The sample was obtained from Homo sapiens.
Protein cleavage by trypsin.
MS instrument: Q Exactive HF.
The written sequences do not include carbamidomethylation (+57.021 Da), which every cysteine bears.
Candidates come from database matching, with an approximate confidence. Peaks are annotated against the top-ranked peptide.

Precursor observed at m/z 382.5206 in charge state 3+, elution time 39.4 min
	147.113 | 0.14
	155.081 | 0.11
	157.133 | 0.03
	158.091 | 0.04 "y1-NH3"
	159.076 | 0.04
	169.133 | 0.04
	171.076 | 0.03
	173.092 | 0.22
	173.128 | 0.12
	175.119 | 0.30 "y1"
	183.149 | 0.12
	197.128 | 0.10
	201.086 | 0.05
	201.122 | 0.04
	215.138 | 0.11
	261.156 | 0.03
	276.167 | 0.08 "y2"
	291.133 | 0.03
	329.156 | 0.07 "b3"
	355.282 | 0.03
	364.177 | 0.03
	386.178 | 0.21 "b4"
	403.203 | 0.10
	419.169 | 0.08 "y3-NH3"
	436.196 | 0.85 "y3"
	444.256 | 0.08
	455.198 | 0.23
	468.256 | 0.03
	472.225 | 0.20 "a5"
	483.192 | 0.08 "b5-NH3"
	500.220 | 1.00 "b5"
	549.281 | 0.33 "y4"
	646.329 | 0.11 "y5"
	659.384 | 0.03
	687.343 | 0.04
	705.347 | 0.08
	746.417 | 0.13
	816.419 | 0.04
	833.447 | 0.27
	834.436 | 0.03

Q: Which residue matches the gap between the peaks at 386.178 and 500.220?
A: The residue matching the gap of 114.042 is asparagine (N), residue mass 114.043.

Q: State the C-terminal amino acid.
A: R, arginine.

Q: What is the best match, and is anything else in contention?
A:
#1 RDGGNPLCTR (0.99)

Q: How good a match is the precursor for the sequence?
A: From the calculated m/z, 382.5209, an error of -0.7 ppm follows.

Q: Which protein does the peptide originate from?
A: Vacuolar protein sorting-associated protein 11 homolog (VPS11, Q9H270), residues 121 to 130.